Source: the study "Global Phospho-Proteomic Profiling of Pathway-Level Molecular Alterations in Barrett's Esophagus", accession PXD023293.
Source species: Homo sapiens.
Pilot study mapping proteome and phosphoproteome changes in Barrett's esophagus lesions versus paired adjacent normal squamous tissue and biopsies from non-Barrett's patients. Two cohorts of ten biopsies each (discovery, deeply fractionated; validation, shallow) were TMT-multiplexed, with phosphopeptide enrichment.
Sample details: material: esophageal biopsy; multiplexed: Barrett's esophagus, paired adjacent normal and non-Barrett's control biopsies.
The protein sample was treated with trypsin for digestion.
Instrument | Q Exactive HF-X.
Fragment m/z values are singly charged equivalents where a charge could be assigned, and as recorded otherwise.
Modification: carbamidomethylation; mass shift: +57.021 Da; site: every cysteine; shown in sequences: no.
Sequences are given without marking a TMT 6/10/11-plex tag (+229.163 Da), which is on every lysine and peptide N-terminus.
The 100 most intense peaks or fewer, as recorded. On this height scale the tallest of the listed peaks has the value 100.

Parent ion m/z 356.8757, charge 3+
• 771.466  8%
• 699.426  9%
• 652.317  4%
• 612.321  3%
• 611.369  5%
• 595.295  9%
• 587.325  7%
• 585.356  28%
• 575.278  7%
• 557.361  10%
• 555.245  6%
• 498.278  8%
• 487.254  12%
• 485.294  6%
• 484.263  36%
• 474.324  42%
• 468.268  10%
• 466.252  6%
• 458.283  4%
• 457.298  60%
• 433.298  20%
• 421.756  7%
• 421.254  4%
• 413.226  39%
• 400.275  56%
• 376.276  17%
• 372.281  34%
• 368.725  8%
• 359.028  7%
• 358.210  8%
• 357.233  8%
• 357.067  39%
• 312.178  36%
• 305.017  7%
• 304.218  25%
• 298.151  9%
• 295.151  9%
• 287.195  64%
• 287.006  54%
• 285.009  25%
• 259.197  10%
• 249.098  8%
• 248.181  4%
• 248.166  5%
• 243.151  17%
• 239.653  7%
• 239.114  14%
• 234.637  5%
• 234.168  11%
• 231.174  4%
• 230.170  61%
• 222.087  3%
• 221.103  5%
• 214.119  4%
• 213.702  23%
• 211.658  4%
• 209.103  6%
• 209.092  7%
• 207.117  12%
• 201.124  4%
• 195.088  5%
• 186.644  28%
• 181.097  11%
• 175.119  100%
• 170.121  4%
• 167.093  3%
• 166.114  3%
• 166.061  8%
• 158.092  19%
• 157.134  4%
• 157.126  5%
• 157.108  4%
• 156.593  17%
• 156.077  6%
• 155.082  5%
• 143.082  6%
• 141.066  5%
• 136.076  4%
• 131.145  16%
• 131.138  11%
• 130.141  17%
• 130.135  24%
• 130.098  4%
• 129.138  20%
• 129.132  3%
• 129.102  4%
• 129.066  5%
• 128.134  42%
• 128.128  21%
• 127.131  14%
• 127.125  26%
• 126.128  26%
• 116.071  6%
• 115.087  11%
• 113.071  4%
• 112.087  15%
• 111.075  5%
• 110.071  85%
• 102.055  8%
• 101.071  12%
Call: GIGQATHR, 99%
PTMs: only the fixed ones; Bonds covered: 7 of 7; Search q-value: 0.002; Source protein: Kinesin-like protein KIF20A (KIF20A, O95235); Residues: 113-120; Taxon: Homo sapiens; Observed mass: 1067.605 Da; Order taken from the database: none
Assigned peaks:
m/z 175.119: y_1
m/z 312.178: y_2
m/z 156.593: y_2 2+
m/z 413.226: y_3
m/z 207.117: y_3 2+
m/z 484.263: y_4
m/z 612.321: y_5
m/z 287.195: b_1
m/z 400.275: b_2
m/z 457.298: b_3
m/z 585.356: b_4
m/z 157.108: y_1-H2O
m/z 158.092: y_1-NH3
m/z 295.151: y_2-NH3
m/z 466.252: y_4-H2O
m/z 595.295: y_5-NH3
m/z 298.151: y_5-NH3 2+
m/z 652.317: y_6-NH3
m/z 259.197: a_1
m/z 372.281: a_2
m/z 557.361: a_4
m/z 221.103: TH-H2O internal
m/z 239.114: TH internal
m/z 101.071: imm. Q
m/z 110.071: imm. H
m/z 112.087: imm. R-NH3
m/z 230.170: whole tag
m/z 126.128: reporter ion
m/z 127.125: reporter ion
m/z 127.131: reporter ion
m/z 128.128: reporter ion
m/z 128.134: reporter ion
m/z 129.132: reporter ion
m/z 129.138: reporter ion
m/z 130.135: reporter ion
m/z 130.141: reporter ion
m/z 131.138: reporter ion
m/z 131.145: reporter ion
m/z 111.075: imm. H isotope
m/z 231.174: whole tag isotope